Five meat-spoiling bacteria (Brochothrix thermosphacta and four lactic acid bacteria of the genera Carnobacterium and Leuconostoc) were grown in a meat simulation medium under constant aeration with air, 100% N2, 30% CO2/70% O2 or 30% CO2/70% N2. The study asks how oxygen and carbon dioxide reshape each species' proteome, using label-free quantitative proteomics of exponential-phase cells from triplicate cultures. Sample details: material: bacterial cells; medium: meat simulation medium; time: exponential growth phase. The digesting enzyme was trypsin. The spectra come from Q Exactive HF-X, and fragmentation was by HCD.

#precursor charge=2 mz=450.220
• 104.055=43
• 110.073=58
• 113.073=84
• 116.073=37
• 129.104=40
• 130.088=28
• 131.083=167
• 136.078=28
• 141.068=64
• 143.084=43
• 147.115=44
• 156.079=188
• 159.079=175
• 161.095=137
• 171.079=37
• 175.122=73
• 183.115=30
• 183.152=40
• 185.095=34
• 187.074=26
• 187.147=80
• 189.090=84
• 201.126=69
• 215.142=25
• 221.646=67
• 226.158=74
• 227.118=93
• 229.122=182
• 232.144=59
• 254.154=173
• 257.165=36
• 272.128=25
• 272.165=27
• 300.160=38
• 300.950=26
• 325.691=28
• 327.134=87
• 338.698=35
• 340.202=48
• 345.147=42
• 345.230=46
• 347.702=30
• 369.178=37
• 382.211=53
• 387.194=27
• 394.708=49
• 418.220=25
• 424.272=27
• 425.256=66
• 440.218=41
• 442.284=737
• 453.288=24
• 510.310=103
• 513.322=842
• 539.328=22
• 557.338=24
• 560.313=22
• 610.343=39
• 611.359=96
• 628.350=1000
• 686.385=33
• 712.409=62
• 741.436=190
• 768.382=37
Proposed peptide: MTDYLEK (prob. 85%); or another sequence or form (prob. 15%)
PTMs: none
Molecular formula: C39H62N8O14S
Intensity explained: 3%
Bond coverage: 2 of 6
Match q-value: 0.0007
From protein: Energy-coupling factor ABC transporter ATP-binding protein (CKN69_03785, A0A4R9CL19)
Protein positions: 130-136
Neutral mass: 898.425 Da
Stretches of unproven order: T2-E6
Annotated peaks: y1 (147.115); y6 (768.382); y1-NH3 (130.088); imm M (104.055); imm Y (136.078)